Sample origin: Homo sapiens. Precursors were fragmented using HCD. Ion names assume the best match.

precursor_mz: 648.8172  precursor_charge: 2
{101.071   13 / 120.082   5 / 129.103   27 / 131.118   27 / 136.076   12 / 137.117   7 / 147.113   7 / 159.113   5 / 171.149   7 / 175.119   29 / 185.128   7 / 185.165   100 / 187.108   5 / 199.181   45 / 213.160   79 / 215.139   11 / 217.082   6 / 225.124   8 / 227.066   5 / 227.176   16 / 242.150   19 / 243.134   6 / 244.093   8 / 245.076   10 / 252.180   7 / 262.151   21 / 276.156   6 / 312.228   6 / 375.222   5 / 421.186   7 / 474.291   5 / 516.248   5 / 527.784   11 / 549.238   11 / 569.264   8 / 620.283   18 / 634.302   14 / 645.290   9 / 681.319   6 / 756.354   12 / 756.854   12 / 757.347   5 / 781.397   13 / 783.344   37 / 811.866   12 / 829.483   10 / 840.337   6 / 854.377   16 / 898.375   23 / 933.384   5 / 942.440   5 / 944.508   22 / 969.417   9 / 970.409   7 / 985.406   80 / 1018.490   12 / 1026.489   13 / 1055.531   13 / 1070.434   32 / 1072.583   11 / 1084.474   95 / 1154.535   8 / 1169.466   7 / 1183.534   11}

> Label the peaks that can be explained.
175.119 is y1 +R, 421.186 is y3 +MD, 620.283 is y5 +AQ, 783.344 is y6 +Y, 898.375 is y7 +D, 985.406 is y8 +S, 1084.474 is y9 +V, 1183.534 is y10 +V, 213.160 is b2 +IV, 312.228 is b3 +V, 185.165 is a2, 159.113 is VS-28 internal, 187.108 is VS internal, 101.071 is immonium Q, 136.076 is immonium Y

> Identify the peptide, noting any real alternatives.
IVVSDYAQMDR
Estimated confidence: confident
Lower-ranked matches: none

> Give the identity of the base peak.
You are looking at a2 at m/z 185.165, which corresponds to the first 2 residues (IV), charge 1+, minus CO.